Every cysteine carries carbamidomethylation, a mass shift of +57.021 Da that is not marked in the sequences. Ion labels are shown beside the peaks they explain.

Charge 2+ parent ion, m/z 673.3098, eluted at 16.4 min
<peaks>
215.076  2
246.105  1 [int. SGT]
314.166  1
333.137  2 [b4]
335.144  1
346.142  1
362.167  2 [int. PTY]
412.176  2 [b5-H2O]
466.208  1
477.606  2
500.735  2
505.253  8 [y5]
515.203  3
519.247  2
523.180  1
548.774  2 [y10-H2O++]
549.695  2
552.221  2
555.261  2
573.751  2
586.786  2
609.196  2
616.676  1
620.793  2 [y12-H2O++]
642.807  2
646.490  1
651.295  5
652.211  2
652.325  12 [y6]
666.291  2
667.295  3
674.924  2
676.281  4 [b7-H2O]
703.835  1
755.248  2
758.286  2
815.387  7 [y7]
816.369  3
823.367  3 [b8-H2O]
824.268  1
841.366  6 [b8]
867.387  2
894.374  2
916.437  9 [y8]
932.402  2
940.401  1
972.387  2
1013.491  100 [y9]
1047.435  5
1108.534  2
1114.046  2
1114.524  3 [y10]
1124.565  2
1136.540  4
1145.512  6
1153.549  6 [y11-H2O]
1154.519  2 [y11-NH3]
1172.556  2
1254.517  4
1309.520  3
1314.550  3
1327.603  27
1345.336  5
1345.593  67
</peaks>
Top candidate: SSGTPTYFPSSSK (0.99)
Mods: none
Molecular formula: C59H88N14O22
Theoretical neutral mass: 1344.6198 Da
Precursor error: -10.9 ppm
Intensity explained: 46%
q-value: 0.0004
Neutral mass: 1344.605 Da

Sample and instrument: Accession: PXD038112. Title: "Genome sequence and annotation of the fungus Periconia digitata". Biological source: Periconia digitata. Mycelium ground in liquid nitrogen, sequential Tris/NaCl/urea/guanidine extraction, reduction, alkylation, trypsin digestion, C18 cleanup; nanoUHPLC timsTOF Pro PASEF DDA, Aurora C18 column, 57 min gradient. Experimental condition: strain: Y3 (CNCM I-4278); material: mycelium. Proteins were cut into peptides with trypsin. Spectra from timsTOF Pro.